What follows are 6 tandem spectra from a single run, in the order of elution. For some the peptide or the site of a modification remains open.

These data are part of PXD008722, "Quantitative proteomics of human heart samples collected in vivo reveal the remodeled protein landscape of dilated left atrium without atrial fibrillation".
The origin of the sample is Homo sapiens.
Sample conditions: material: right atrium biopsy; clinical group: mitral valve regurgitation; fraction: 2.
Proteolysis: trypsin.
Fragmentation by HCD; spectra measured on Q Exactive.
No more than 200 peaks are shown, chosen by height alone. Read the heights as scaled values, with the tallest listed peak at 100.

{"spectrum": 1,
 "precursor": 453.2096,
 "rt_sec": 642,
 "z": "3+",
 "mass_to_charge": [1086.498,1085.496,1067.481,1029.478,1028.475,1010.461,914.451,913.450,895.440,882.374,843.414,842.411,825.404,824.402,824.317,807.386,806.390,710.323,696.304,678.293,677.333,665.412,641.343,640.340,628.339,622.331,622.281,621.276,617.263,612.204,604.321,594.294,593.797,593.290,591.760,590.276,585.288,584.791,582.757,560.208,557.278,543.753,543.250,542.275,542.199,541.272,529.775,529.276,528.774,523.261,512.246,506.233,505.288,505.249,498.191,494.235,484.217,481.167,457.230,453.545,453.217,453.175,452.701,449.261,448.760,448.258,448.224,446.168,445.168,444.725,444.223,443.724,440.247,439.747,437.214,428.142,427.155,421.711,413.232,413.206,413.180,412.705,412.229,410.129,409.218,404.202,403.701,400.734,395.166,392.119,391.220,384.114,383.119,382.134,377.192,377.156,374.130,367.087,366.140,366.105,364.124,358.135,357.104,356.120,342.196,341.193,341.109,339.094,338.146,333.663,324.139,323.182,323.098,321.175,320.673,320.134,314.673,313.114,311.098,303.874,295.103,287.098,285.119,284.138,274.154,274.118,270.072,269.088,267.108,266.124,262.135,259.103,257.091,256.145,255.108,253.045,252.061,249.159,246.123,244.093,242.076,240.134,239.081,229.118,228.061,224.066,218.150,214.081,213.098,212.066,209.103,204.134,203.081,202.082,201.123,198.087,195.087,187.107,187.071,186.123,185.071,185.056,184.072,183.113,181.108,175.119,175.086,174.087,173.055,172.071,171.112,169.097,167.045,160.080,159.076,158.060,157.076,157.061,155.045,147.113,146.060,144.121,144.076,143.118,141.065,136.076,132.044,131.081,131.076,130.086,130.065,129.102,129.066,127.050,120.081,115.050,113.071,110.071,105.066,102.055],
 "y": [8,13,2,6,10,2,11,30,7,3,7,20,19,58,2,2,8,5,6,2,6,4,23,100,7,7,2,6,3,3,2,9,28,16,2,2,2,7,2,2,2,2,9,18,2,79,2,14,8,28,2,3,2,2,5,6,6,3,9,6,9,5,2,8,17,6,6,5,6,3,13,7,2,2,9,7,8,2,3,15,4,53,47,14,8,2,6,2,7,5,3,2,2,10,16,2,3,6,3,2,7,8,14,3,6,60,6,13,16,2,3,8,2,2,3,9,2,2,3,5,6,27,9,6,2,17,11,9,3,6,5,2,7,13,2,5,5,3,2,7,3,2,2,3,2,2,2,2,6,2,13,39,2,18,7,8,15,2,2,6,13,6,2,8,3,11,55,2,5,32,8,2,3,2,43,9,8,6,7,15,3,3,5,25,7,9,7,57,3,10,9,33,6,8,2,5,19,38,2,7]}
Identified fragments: 640.340 -> y6, 541.272 -> y5, 341.193 -> y3, 824.402 -> y7-H2O, 131.081 -> a2, 412.705 -> y7-H2O++, 412.229 -> y4, 159.076 -> b2, 204.134 -> y2, 110.071 -> imm H, 129.102 -> y1-H2O, 172.071 -> NG internal, 913.450 -> y8, 523.261 -> y5-H2O, 287.098 -> NGD internal, 641.343 -> y6 isotope, 842.411 -> y7, 825.404 -> y7-H2O isotope, 202.082 -> SN internal, 542.275 -> y5 isotope, 274.118 -> AW(ox) internal, 338.146 -> EAH internal, 413.206 -> y7-H2O++ isotope, 147.113 -> y1, 195.087 -> HG internal, 209.103 -> AH internal, 1085.496 -> y10, 914.451 -> y8 isotope, 1028.475 -> y9, 130.086 -> y1-NH3, 437.214 -> VEAH internal, 543.250 -> y10++, 320.134 -> EAH-H2O internal, 457.230 -> y8++, 427.155 -> b5-H2O, 358.135 -> NGDA internal, 323.182 -> y3-H2O, 1086.498 -> y10 isotope, 428.142 -> b5-NH3, 244.093 -> GDA internal, 843.414 -> y7 isotope, 895.440 -> y8-H2O, 395.166 -> EAHG internal, 201.123 -> VE-CO internal, 141.065 -> b2-H2O, 622.331 -> y6-H2O, 102.055 -> imm E, 186.123 -> y2-H2O, 448.224 -> y8-H2O++, 445.168 -> b5, 342.196 -> y3 isotope, 266.124 -> AHG internal, 1029.478 -> y9 isotope, 173.055 -> GD internal, 498.191 -> b6-H2O, 144.076 -> NG-CO internal, 262.135 -> y5-H2O++, 446.168 -> GDAW(ox) internal, 181.108 -> AH-CO internal, 374.130 -> SNGD internal, 229.118 -> VE internal, 320.673 -> y6++, 506.233 -> y9-NH3++, 321.175 -> y6++ isotope, 174.087 -> SN-CO internal, 591.760 -> y11-NH3++, 313.114 -> b4-NH3, 160.080 -> b2 isotope, 421.711 -> y7++, 246.123 -> AW(ox)-CO internal, 259.103 -> SNG internal, 1010.461 -> y9-H2O, 543.753 -> y10++ isotope, 255.108 -> b3-H2O, 1067.481 -> y10-H2O, 184.072 -> SN-H2O internal, 187.107 -> y2-NH3, 187.071 -> DA internal
Potential peptides:
  ASNGDAW(ox)VEAHGK [strong, 90%]
Monoisotopic mass: 1356.6058 Da
Backbone bonds with an ion: 11 of 12
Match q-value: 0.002

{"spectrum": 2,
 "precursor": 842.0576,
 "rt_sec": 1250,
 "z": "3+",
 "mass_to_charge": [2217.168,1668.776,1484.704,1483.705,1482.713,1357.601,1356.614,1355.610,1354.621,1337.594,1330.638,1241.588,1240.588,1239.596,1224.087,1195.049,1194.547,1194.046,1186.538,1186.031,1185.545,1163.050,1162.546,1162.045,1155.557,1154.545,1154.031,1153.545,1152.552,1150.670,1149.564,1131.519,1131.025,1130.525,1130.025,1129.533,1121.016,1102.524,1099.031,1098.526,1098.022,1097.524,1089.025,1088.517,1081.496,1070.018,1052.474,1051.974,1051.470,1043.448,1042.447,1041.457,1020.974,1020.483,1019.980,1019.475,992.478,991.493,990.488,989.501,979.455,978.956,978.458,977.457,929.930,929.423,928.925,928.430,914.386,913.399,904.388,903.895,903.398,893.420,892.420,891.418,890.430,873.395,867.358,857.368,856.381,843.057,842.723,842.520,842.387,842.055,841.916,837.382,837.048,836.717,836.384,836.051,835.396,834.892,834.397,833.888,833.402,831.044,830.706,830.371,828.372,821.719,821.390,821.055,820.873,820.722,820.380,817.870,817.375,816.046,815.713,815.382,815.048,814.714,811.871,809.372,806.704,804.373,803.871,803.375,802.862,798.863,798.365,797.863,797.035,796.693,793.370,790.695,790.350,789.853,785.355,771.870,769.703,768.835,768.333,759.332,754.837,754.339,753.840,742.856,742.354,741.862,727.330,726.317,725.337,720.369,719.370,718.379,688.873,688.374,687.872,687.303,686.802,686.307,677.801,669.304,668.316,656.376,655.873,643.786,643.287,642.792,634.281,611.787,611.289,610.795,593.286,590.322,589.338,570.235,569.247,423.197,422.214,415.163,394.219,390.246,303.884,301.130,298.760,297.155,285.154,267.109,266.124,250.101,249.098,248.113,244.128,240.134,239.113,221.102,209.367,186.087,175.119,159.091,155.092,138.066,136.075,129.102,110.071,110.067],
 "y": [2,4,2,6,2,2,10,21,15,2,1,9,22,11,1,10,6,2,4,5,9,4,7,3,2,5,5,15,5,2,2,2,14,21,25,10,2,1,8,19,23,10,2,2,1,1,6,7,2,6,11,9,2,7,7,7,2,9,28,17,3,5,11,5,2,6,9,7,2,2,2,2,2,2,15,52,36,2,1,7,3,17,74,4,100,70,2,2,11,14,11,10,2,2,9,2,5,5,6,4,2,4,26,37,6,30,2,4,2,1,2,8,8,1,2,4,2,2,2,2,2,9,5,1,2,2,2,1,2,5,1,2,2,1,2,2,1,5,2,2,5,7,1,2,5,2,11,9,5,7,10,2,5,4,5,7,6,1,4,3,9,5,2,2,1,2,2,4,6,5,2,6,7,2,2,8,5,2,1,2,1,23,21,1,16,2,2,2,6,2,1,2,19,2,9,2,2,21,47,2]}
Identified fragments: 842.387 -> precursor+++ isotope, 842.723 -> precursor+++ 2nd isotope, 842.055 -> precursor+++, 891.418 -> y16-H2O++, 110.071 -> imm H, 821.055 -> precursor-CH4SO+++ isotope, 890.430 -> y8, 820.722 -> precursor-CH4SO+++, 821.390 -> precursor-CH4SO+++ 2nd isotope, 1130.025 -> y21++, 1098.022 -> y21-CH4SO++, 1130.525 -> y21++ isotope, 266.124 -> b2, 1098.526 -> y21-CH4SO++ isotope, 175.119 -> y1, 843.057 -> precursor+++ 3rd isotope, 989.501 -> y9, 249.098 -> b2-NH3, 1354.621 -> y12, 836.717 -> precursor-H2O+++ 2nd isotope, 1131.025 -> y21++ 2nd isotope, 978.458 -> y18++, 836.384 -> precursor-H2O+++ isotope, 1239.596 -> y11, 837.048 -> precursor-H2O+++ 3rd isotope, 1042.447 -> b10, 836.051 -> precursor-H2O+++, 928.925 -> y17++, 1185.545 -> y22-NH3++, 718.379 -> y6, 643.287 -> b12++, 1099.031 -> y21-CH4SO++ 2nd isotope, 390.246 -> y3, 741.862 -> y13++, 669.304 -> y12-NH3++, 1020.483 -> y19-CH4SO++ isotope, 422.214 -> b4, 1051.974 -> y19++, 1162.546 -> y22-CH4SO++ isotope, 1019.980 -> y19-CH4SO++, 1052.474 -> y19++ isotope, 929.423 -> y17++ isotope, 1043.448 -> b10 isotope, 589.338 -> y5, 668.316 -> b6, 1152.552 -> y10, 833.402 -> y7, 686.802 -> b13++, 978.956 -> y18++ isotope, 677.801 -> b13-H2O++, 725.337 -> b7, 817.870 -> b15++, 1668.776 -> y15, 1163.050 -> y22-CH4SO++ 2nd isotope, 821.719 -> precursor-CH4SO+++ 3rd isotope, 643.786 -> b12++ isotope, 1162.045 -> y22-CH4SO++, 979.455 -> y18++ 2nd isotope, 856.381 -> b8, 768.333 -> b14++, 634.281 -> b12-H2O++, 248.113 -> b2-H2O, 136.075 -> imm Y, 903.895 -> b17++, 394.219 -> a4, 186.087 -> QG internal, 913.399 -> b9, 1131.519 -> y21++ 3rd isotope, 1482.713 -> y13, 1121.016 -> y21-H2O++, 569.247 -> b5, 611.787 -> y11-NH3++, 1194.046 -> y22++, 244.128 -> KD internal, 929.930 -> y17++ 2nd isotope, 1337.594 -> y12-NH3, 873.395 -> y8-NH3, 687.303 -> b13++ isotope, 759.332 -> b14-H2O++, 611.289 -> y11-H2O++, 285.154 -> QGV internal, 768.835 -> b14++ isotope, 250.101 -> b2-NH3 isotope, 797.863 -> y14-NH3++
Potential peptides:
  HQGVM(ox)VGMGQ(deam)KDSYVGDEAQSKR [strong, 85%]
Monoisotopic mass: 2523.1482 Da
Backbone bonds with an ion: 19 of 22
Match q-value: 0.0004

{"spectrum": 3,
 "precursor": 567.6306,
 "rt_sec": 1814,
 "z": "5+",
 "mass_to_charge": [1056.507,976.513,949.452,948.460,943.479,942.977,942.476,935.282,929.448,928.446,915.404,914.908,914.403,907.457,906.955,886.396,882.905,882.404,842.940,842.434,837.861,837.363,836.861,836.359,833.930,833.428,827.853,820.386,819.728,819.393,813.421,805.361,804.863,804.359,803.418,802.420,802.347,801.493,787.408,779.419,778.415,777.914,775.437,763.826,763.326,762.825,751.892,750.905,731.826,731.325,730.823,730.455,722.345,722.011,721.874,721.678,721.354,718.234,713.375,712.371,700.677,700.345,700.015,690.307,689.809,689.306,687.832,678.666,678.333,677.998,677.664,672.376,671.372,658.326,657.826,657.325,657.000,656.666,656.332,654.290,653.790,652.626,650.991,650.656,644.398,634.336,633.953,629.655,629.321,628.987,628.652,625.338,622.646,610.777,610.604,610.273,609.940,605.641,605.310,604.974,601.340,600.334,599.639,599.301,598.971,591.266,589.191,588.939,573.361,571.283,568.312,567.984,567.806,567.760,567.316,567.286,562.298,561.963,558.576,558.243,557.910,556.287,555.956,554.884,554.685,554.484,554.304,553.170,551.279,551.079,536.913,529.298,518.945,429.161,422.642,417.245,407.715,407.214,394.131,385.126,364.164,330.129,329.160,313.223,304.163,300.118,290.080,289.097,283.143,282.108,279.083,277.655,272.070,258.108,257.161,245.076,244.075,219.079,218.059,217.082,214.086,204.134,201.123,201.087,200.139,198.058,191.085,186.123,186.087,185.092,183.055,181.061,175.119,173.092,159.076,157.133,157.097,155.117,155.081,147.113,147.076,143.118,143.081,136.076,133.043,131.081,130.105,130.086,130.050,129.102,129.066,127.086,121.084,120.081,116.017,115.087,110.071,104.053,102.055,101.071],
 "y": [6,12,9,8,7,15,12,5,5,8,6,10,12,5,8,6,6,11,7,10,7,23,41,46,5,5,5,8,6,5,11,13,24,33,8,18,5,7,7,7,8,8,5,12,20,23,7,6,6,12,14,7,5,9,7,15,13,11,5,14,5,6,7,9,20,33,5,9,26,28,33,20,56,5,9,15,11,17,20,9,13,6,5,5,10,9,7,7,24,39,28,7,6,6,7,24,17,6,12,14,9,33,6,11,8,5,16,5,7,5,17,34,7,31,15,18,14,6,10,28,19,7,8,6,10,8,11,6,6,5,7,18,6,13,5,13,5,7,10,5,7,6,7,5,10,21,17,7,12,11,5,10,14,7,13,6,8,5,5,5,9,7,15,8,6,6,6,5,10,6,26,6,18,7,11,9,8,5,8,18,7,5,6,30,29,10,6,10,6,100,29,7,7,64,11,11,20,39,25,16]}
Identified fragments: 129.102 -> y1-H2O, 120.081 -> imm F, 836.359 -> y13++, 836.861 -> y13++ isotope, 104.053 -> imm M, 804.359 -> y13-CH4SO++, 689.306 -> y11++, 136.076 -> imm Y, 133.043 -> imm C(cam), 558.243 -> y13+++ isotope, 102.055 -> a1, 610.273 -> y9++, 804.863 -> y13-CH4SO++ isotope, 762.825 -> y12++, 837.363 -> y13++ 2nd isotope, 300.118 -> PSD internal, 689.809 -> y11++ isotope, 763.326 -> y12++ isotope, 110.071 -> imm H, 557.910 -> y13+++, 147.113 -> y1, 290.080 -> b2, 609.940 -> y15+++, 589.191 -> b5, 272.070 -> b2-H2O, 730.823 -> y12-CH4SO++, 429.161 -> PSDE internal, 805.361 -> y13-CH4SO++ 2nd isotope, 653.790 -> y10++, 763.826 -> y12++ 2nd isotope, 731.325 -> y12-CH4SO++ isotope, 914.403 -> y15++, 718.234 -> b6, 882.404 -> y15-CH4SO++, 282.108 -> PSD-H2O internal, 558.576 -> y13+++ 2nd isotope, 914.908 -> y15++ isotope, 130.086 -> y1-NH3, 186.087 -> GAG internal, 304.163 -> GVF internal, 690.307 -> y11++ 2nd isotope, 654.290 -> y10++ isotope, 820.386 -> y6, 289.097 -> C(cam)GA internal, 837.861 -> y13++ 3rd isotope, 364.164 -> y3, 204.134 -> y2, 121.084 -> imm F isotope, 882.905 -> y15-CH4SO++ isotope, 731.826 -> y12-CH4SO++ 2nd isotope, 130.105 -> y1-H2O isotope, 610.777 -> y9++ isotope, 915.404 -> y15++ 2nd isotope, 652.626 -> y17+++, 186.123 -> y2-H2O, 935.282 -> b8, 827.853 -> y13-NH3++
Potential peptides:
  EC(cam)PSDEC(cam)GAGVFM(ox)ASHFDRHYC(cam)GK at M+1 [very strong, 99%]
Monoisotopic mass: 2832.1149 Da
Backbone bonds with an ion: 15 of 23
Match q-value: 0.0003

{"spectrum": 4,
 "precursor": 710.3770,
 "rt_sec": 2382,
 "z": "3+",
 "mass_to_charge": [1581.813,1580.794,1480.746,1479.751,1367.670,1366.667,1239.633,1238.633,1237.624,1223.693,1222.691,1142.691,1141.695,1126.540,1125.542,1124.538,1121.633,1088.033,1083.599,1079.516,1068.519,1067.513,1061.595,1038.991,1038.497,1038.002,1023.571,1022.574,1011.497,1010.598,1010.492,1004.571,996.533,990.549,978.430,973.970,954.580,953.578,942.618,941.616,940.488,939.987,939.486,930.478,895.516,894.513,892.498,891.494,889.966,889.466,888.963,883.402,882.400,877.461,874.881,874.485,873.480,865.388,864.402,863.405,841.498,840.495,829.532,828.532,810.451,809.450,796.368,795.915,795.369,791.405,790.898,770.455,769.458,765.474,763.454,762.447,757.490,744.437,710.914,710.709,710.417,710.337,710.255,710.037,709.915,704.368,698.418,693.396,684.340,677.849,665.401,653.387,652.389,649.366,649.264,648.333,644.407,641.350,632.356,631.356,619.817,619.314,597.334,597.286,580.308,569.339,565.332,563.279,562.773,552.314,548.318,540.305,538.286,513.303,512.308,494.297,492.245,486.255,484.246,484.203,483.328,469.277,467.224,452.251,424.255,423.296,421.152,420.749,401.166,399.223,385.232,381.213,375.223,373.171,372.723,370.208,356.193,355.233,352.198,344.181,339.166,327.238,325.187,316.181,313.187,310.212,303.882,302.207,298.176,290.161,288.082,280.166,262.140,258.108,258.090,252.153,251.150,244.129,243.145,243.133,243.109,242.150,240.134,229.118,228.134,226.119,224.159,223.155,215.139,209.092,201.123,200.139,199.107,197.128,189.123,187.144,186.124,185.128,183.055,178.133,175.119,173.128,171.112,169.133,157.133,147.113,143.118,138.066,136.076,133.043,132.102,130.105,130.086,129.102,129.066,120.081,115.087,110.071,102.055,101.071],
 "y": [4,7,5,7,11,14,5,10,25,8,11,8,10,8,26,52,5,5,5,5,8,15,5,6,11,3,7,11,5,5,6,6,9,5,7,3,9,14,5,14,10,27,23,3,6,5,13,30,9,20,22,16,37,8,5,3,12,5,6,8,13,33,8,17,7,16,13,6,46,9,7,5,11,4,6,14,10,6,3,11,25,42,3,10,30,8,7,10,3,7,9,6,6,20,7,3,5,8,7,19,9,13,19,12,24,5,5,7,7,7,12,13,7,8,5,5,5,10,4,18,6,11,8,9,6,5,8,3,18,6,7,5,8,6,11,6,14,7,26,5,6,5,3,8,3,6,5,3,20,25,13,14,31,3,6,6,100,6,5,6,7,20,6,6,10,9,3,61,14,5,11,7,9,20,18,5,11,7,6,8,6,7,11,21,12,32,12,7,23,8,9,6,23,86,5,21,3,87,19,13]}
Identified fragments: 251.150 -> b2, 110.071 -> imm H, 129.102 -> y1-H2O, 223.155 -> a2, 1124.538 -> y10, 795.369 -> y6, 882.400 -> y7, 147.113 -> y1, 262.140 -> y2, 891.494 -> b8, 939.987 -> y17++ isotope, 1125.542 -> y10 isotope, 352.198 -> b3, 1237.624 -> y11, 130.086 -> y1-NH3, 136.076 -> imm Y, 939.486 -> y17++, 888.963 -> y16++, 169.133 -> PV-CO internal, 298.176 -> TPV internal, 649.366 -> b6, 197.128 -> PV internal, 889.466 -> y16++ isotope, 102.055 -> imm E, 631.356 -> b6-H2O, 883.402 -> y7 isotope, 1067.513 -> y9, 762.447 -> b7, 215.139 -> LT internal, 1366.667 -> y12, 280.166 -> TPV-H2O internal, 892.498 -> b8 isotope, 540.305 -> PVTLE internal, 619.314 -> y11++, 796.368 -> y6 isotope, 548.318 -> b5, 873.480 -> b8-H2O, 143.118 -> LG-CO internal, 201.123 -> VT internal, 1367.670 -> y12 isotope, 171.112 -> LG internal, 186.124 -> GK internal, 372.723 -> b7-H2O++, 940.488 -> y17++ 2nd isotope, 228.134 -> LGG internal, 1238.633 -> y11 isotope, 710.037 -> precursor+++, 889.966 -> y16++ 2nd isotope, 199.107 -> TP internal, 791.405 -> y14++ isotope, 619.817 -> y11++ isotope, 375.223 -> y3, 316.181 -> b6-H2O++, 1126.540 -> y10 2nd isotope, 133.043 -> imm C(cam), 421.152 -> PC(cam)Y internal, 704.368 -> precursor-NH3+++, 1068.519 -> y9 isotope, 632.356 -> b6-H2O isotope, 538.286 -> y4, 562.773 -> y10++, 649.264 -> PC(cam)YID internal, 563.279 -> y10++ isotope, 173.128 -> VT-CO internal, 790.898 -> y14++, 1479.751 -> y13, 1580.794 -> y14, 252.153 -> b2 isotope, 744.437 -> b7-H2O, 1010.492 -> y8, 244.129 -> y2-H2O, 399.223 -> TPVT internal, 130.105 -> y1-H2O isotope, 258.090 -> PC(cam) internal, 243.133 -> LE internal, 795.915 -> b15++, 229.118 -> ID internal, 653.387 -> PVTLEL internal, 763.454 -> b7 isotope, 1004.571 -> b9, 370.208 -> GKSP internal, 344.181 -> TLE internal, 187.144 -> LT-CO internal, 1061.595 -> b10, 1480.746 -> y13 isotope, 243.145 -> GGK internal, 1011.497 -> y8 isotope, 1239.633 -> y11 2nd isotope, 313.187 -> KSP internal, 874.485 -> b8-H2O isotope, 930.478 -> y17-H2O++, 325.187 -> b6++, 224.159 -> a2 isotope
Potential peptides:
  HLTPVTLELGGKSPC(cam)YIDK at M+1 [very strong, 99%]
Monoisotopic mass: 2127.1034 Da
Backbone bonds with an ion: 15 of 18
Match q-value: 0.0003

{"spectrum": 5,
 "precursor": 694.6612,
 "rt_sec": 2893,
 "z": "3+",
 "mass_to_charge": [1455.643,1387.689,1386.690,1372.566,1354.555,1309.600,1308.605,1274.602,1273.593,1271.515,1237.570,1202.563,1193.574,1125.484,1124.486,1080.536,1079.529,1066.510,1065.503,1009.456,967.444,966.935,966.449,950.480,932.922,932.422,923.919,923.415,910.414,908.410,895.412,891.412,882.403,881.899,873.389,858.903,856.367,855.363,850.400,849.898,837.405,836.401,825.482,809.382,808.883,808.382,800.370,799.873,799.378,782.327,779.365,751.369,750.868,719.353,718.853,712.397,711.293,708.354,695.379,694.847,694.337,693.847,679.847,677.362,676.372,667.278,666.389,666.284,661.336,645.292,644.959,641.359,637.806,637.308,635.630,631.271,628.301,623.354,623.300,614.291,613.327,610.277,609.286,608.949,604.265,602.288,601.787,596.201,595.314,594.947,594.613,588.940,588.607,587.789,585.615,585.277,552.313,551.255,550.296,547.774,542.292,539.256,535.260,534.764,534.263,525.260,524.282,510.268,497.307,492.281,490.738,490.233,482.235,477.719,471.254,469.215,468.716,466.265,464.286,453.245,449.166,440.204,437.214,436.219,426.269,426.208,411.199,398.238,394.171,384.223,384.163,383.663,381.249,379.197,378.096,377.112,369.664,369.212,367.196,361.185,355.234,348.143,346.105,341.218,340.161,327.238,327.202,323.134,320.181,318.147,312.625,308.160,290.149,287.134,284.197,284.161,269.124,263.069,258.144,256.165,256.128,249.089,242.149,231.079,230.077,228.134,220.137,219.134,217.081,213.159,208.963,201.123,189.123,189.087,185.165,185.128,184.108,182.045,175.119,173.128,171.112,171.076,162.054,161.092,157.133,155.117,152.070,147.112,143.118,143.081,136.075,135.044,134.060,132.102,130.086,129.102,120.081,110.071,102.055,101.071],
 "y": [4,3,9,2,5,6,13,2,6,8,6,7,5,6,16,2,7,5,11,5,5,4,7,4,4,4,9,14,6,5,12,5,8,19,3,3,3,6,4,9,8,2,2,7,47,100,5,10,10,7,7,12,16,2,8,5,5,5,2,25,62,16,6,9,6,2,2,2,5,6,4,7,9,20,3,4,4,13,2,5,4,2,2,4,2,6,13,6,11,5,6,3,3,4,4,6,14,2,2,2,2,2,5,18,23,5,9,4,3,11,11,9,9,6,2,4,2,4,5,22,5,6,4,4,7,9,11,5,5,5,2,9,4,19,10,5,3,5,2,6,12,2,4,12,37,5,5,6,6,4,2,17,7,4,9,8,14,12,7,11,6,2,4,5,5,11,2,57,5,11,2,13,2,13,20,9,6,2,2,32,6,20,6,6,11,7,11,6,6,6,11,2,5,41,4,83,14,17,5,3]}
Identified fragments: none made
Potential peptides: unassigned

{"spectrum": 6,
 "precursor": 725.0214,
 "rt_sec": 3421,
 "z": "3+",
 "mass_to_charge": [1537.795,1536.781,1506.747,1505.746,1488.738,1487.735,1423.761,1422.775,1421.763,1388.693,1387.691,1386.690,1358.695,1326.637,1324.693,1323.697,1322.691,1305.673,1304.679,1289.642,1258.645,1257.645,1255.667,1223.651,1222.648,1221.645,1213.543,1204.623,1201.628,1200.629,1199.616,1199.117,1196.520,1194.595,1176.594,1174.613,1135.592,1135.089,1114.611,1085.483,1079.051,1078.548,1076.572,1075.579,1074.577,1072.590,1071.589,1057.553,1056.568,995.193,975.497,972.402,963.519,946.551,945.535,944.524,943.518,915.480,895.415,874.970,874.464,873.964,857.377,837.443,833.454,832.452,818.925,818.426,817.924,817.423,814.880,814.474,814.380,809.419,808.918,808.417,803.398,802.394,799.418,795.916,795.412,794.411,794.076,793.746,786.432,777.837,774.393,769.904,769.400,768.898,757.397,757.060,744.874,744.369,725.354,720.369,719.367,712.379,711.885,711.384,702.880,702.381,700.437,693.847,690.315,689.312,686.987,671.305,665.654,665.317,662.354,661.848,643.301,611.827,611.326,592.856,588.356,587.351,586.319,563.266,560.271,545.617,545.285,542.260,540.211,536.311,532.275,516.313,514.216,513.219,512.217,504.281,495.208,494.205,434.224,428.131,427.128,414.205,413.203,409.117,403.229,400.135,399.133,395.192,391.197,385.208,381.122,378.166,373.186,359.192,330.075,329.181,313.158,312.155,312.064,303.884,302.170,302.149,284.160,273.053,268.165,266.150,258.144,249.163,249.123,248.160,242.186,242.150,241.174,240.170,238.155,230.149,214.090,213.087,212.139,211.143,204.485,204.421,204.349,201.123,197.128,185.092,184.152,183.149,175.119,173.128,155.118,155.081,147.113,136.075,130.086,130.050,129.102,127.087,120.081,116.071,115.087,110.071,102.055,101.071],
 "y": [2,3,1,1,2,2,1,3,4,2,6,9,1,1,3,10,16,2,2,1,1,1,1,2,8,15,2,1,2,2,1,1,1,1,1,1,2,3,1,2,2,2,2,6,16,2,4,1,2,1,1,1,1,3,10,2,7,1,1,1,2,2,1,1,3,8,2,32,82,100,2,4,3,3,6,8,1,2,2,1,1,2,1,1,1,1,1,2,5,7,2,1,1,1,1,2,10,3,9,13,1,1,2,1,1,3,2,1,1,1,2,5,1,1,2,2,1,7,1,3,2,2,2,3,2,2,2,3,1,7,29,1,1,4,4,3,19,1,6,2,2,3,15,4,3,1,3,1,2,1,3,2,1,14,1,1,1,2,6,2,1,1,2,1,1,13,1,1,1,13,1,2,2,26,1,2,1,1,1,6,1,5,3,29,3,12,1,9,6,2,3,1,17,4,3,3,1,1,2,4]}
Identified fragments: 817.423 -> y14++, 817.924 -> y14++ isotope, 818.426 -> y14++ 2nd isotope, 183.149 -> PI-CO internal, 512.217 -> a5, 213.087 -> PD internal, 427.128 -> b4, 129.102 -> y1-H2O, 1322.691 -> y11, 1074.577 -> y9, 399.133 -> a4, 1221.645 -> y10, 312.155 -> PDV internal, 711.384 -> y12++, 248.160 -> y2, 173.128 -> VT-CO internal, 1323.697 -> y11 isotope, 945.535 -> y8, 719.367 -> y6, 155.081 -> GP internal, 711.885 -> y12++ isotope, 1222.648 -> y10 isotope, 832.452 -> y7, 808.417 -> y14-H2O++, 768.898 -> y13++, 513.219 -> a5 isotope, 201.123 -> VT internal, 1075.579 -> y9 isotope, 147.113 -> y1, 808.918 -> y14-H2O++ isotope, 413.203 -> PDVT internal, 661.848 -> y11++, 769.400 -> y13++ isotope, 185.092 -> PD-CO internal, 1421.763 -> y12, 127.087 -> GP-CO internal, 434.224 -> y4, 428.131 -> b4 isotope, 833.454 -> y7 isotope, 689.312 -> PDVTFE internal, 330.075 -> b3, 563.266 -> y5, 1324.693 -> y11 2nd isotope, 809.419 -> y14-H2O++ 2nd isotope, 116.071 -> y2-NH3++, 130.086 -> y1-NH3, 184.152 -> PI-CO internal isotope, 1536.781 -> y13, 1422.775 -> y12 isotope, 120.081 -> imm F, 400.135 -> a4 isotope, 818.925 -> y14++ 3rd isotope, 273.053 -> b2, 662.354 -> y11++ isotope, 409.117 -> b4-H2O, 720.369 -> y6 isotope, 214.090 -> PD internal isotope, 1056.568 -> y9-H2O, 874.464 -> y15++ isotope, 230.149 -> y2-H2O, 611.326 -> y10++, 769.904 -> y13++ 2nd isotope, 560.271 -> PDVTF internal, 1537.795 -> y13 isotope, 540.211 -> b5, 873.964 -> y15++, 1223.651 -> y10 2nd isotope, 1305.673 -> y11-NH3, 102.055 -> imm E, 211.143 -> PI internal, 1304.679 -> y11-H2O, 611.827 -> y10++ isotope, 1057.553 -> y9-NH3, 359.192 -> y3-H2O, 313.158 -> PDV internal isotope, 268.165 -> GPI internal, 249.123 -> TF internal, 414.205 -> PDVT internal isotope, 312.064 -> b3-H2O, 690.315 -> PDVTFE internal isotope, 249.163 -> y2 isotope, 1204.623 -> y10-NH3, 702.381 -> y12-H2O++, 702.880 -> y12-H2O++ isotope, 378.166 -> TFE internal, 874.970 -> y15++ 2nd isotope
Potential peptides:
  C(pyrocam)EGPIPDVTFELLREGETK [moderate, 75%]